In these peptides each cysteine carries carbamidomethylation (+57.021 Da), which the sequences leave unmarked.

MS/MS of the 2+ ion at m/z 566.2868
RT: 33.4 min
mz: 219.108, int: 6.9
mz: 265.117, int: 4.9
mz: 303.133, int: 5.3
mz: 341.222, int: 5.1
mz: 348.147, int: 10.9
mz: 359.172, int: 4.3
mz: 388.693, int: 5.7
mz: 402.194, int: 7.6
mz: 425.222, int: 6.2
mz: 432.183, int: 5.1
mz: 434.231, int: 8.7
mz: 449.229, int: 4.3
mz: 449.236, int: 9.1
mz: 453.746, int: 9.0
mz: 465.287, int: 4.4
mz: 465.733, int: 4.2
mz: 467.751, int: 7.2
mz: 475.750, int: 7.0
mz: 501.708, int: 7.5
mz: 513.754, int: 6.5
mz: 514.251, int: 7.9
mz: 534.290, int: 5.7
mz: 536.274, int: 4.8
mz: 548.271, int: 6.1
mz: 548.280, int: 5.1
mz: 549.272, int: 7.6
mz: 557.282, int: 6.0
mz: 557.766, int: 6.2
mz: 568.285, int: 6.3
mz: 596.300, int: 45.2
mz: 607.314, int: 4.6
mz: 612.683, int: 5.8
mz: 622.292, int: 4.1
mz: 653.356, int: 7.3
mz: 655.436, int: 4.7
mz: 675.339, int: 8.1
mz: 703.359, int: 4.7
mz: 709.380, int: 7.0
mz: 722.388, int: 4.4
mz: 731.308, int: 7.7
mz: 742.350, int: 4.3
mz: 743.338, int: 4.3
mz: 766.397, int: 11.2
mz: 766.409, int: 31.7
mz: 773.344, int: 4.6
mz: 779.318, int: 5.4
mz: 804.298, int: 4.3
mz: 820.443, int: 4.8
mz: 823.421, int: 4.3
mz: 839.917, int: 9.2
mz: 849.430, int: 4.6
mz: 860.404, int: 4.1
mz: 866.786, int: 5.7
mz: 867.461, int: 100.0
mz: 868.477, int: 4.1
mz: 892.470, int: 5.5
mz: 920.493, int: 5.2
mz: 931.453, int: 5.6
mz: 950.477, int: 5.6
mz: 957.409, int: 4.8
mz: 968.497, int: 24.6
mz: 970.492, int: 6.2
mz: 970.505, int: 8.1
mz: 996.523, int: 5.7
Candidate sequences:
* YTTGLFSGGTK	very high
Modified residues: none
Elemental formula: C51H78N12O17
Calculated monoisotopic mass: 1130.5608 Da
Matched intensity: 47%
Bonds covered: 6 of 10
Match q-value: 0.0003
Protein: GTP-binding protein (NEF87_001439, A0ABY6HRF0)
Location: 25-35
Protein's organism: Candidatus Lokiarchaeum
Residues whose order the peaks leave open: S7-K11
Peak assignments:
mz: 219.108, int: 6.9 <unassigned>
mz: 265.117, int: 4.9 <b2>
mz: 303.133, int: 5.3 <unassigned>
mz: 341.222, int: 5.1 <unassigned>
mz: 348.147, int: 10.9 <unassigned>
mz: 359.172, int: 4.3 <unassigned>
mz: 388.693, int: 5.7 <unassigned>
mz: 402.194, int: 7.6 <unassigned>
mz: 425.222, int: 6.2 <y9-H2O(2+)>
mz: 432.183, int: 5.1 <unassigned>
mz: 434.231, int: 8.7 <y9(2+)>
mz: 449.229, int: 4.3 <unassigned>
mz: 449.236, int: 9.1 <y5>
mz: 453.746, int: 9.0 <unassigned>
mz: 465.287, int: 4.4 <unassigned>
mz: 465.733, int: 4.2 <unassigned>
mz: 467.751, int: 7.2 <unassigned>
mz: 475.750, int: 7.0 <y10-H2O(2+)>
mz: 501.708, int: 7.5 <unassigned>
mz: 513.754, int: 6.5 <unassigned>
mz: 514.251, int: 7.9 <unassigned>
mz: 534.290, int: 5.7 <unassigned>
mz: 536.274, int: 4.8 <b5>
mz: 548.271, int: 6.1 <unassigned>
mz: 548.280, int: 5.1 <unassigned>
mz: 549.272, int: 7.6 <unassigned>
mz: 557.282, int: 6.0 <precursor-H2O(2+)>
mz: 557.766, int: 6.2 <precursor-NH3(2+)>
mz: 568.285, int: 6.3 <unassigned>
mz: 596.300, int: 45.2 <y6>
mz: 607.314, int: 4.6 <unassigned>
mz: 612.683, int: 5.8 <unassigned>
mz: 622.292, int: 4.1 <unassigned>
mz: 653.356, int: 7.3 <unassigned>
mz: 655.436, int: 4.7 <unassigned>
mz: 675.339, int: 8.1 <unassigned>
mz: 703.359, int: 4.7 <unassigned>
mz: 709.380, int: 7.0 <y7>
mz: 722.388, int: 4.4 <unassigned>
mz: 731.308, int: 7.7 <unassigned>
mz: 742.350, int: 4.3 <unassigned>
mz: 743.338, int: 4.3 <unassigned>
mz: 766.397, int: 11.2 <unassigned>
mz: 766.409, int: 31.7 <y8>
mz: 773.344, int: 4.6 <unassigned>
mz: 779.318, int: 5.4 <unassigned>
mz: 804.298, int: 4.3 <unassigned>
mz: 820.443, int: 4.8 <unassigned>
mz: 823.421, int: 4.3 <unassigned>
mz: 839.917, int: 9.2 <unassigned>
mz: 849.430, int: 4.6 <unassigned>
mz: 860.404, int: 4.1 <unassigned>
mz: 866.786, int: 5.7 <unassigned>
mz: 867.461, int: 100.0 <y9>
mz: 868.477, int: 4.1 <unassigned>
mz: 892.470, int: 5.5 <unassigned>
mz: 920.493, int: 5.2 <unassigned>
mz: 931.453, int: 5.6 <unassigned>
mz: 950.477, int: 5.6 <y10-H2O>
mz: 957.409, int: 4.8 <unassigned>
mz: 968.497, int: 24.6 <y10>
mz: 970.492, int: 6.2 <unassigned>
mz: 970.505, int: 8.1 <unassigned>
mz: 996.523, int: 5.7 <unassigned>

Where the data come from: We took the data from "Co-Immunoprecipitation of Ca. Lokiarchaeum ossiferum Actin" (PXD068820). Biological source: Candidatus Lokiarchaeum ossiferum. Sample details: material: formaldehyde-crosslinked cell lysate; treatment: anti-Lokiactin antibody pull-down; extract: immunoprecipitation, on-bead digest. Protease for the digest: trypsin. The instrument was timsTOF HT.